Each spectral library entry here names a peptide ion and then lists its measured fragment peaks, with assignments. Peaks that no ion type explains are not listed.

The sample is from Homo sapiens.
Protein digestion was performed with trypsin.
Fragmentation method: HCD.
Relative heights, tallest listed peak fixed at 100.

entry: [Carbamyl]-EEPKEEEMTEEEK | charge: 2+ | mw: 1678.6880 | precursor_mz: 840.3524
129.102 <28> y1-18
130.087 <8> y1-17
147.113 <21> y1
258.144 <16> y2-18
276.155 <21> y2
387.186 <14> y3-18
405.197 <18> y3
509.233 <6> b4-18
510.220 <10> b4-17
516.229 <6> y4-18
527.246 <9> b4
534.241 <15> y4
635.286 <24> y5
638.273 <5> b5-18
639.266 <10> b5-17
641.280 <7> y10(2+)
656.287 <9> b5
689.804 <100> y11(2+)
766.327 <21> y6
877.355 <8> y7-18
895.369 <33> y7
1006.400 <10> y8-18
1024.413 <48> y8
1135.435 <13> y9-18
1153.455 <80> y9
1281.549 <6> y10
1378.602 <17> y11
END
Estimated confidence: confident, 98%

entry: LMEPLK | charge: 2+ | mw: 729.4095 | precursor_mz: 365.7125
129.102 <48> y1-18
130.086 <11> y1-17
147.113 <46> y1
211.146 <10> internal PL
217.136 <57> a2
245.131 <13> b2
260.196 <11> y2
261.090 <11> internal ME
357.249 <100> y3
468.282 <91> y4-18
486.293 <44> y4
617.334 <87> y5
END
Estimated confidence: confident, 99%

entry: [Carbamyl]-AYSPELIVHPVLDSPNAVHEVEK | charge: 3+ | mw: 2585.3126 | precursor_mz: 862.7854
110.071 <6> immonium H
115.050 <9> b1
136.076 <100> immonium Y
147.113 <3> y1
157.097 <2> internal SP-28
185.092 <3> internal SP
199.108 <2> internal PE-28
223.108 <7> internal YS-28
227.103 <9> internal PE
237.135 <5> internal VH
250.119 <5> a2
251.103 <7> internal YS
276.155 <3> y2
278.114 <58> b2
314.135 <5> internal SPE
337.151 <6> a3
340.187 <12> internal PEL
347.135 <3> b3-18
350.219 <4> internal IVH
365.146 <17> b3
375.224 <4> y3
427.220 <4> internal SPEL
453.271 <9> internal PELI
504.266 <6> y4
552.339 <8> internal PELIV
555.282 <2> y10(2+)
591.240 <2> b5
641.326 <13> y5
689.399 <21> internal PELIVH
740.395 <4> y6
767.401 <2> y14(2+)
811.431 <3> y7
835.930 <3> y15(2+)
925.476 <3> y8
933.499 <5> y17-17(2+)
1022.527 <9> y9
1109.559 <11> y10
1111.594 <11> y20(2+)
1155.105 <3> y21(2+)
1224.585 <4> y11
1337.675 <2> y12
1533.792 <10> y14
END
Estimated confidence: confident, 99%

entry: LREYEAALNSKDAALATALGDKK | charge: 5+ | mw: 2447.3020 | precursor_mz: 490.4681
102.056 <51> immonium E
115.087 <13> internal AA-28
129.103 <100> y1-18
130.087 <12> y1-17
136.076 <72> immonium Y
143.081 <8> internal AA
145.097 <15> internal AT-28
147.113 <23> y1
155.082 <14> internal AT-18
157.134 <36> internal AL-28
173.092 <17> internal AT
185.129 <17> internal AL
216.134 <7> internal SK
244.129 <11> internal KD
253.166 <31> b2-17
257.196 <9> y2-18
258.108 <10> internal DAA
270.192 <19> b2
275.208 <56> y2
286.142 <8> internal LGD
301.151 <8> internal GDK
371.239 <19> a3
386.204 <10> internal ALNS
390.235 <7> y3
393.228 <7> y8-18(2+)
399.235 <41> b3
447.257 <40> y4
534.304 <34> a4
560.342 <42> y5
562.297 <56> b4
578.259 <8> internal REYE
631.378 <35> y6
663.346 <19> a5
691.341 <48> b5
732.425 <39> y7
762.377 <19> b6
785.448 <9> y8-18
803.462 <23> y8
833.413 <15> b7
END
Estimated confidence: confident, 99%

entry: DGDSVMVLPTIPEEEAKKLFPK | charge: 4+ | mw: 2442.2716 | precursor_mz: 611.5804
129.103 <12> y1-18
145.062 <6> a2
147.114 <5> y1
171.114 <12> internal PT-28
173.057 <12> b2
181.098 <39> internal PT-18
187.109 <5> internal SV
199.109 <36> internal PT
203.122 <13> internal VM-28
226.156 <8> y2-18
227.104 <10> internal PE
231.117 <15> internal VM
244.167 <39> y2
288.084 <11> b3
294.183 <27> internal LPT-18
300.139 <5> internal SVM-18
312.194 <11> internal LPT
318.150 <8> internal SVM
356.147 <7> internal PEE
357.107 <16> b4-18
375.116 <9> b4
391.236 <11> y3
439.248 <5> y11(3+)
446.191 <5> a5
456.175 <22> b5-18
474.186 <13> b5
485.191 <6> internal PEEE
542.978 <20> y14(3+)
545.325 <5> y9(2+)
556.229 <5> internal PEEEA
587.215 <16> b6-18
605.227 <27> b6
609.844 <5> y10(2+)
632.418 <7> y5
649.368 <9> y11-18(2+)
658.371 <100> y11(2+)
684.322 <5> internal PEEEAK
686.281 <10> b7-18
704.297 <17> b7
714.913 <18> y12(2+)
715.415 <18> y12(2+) 13C
765.439 <8> y13(2+)
804.959 <6> y14-18(2+)
805.461 <7> y14-18(2+) 13C
813.963 <51> y14(2+)
831.547 <5> y7
870.507 <5> y15(2+)
960.598 <5> y8
1089.640 <6> y9
1218.678 <5> y10
1315.734 <47> y11
END
Estimated confidence: confident, 99%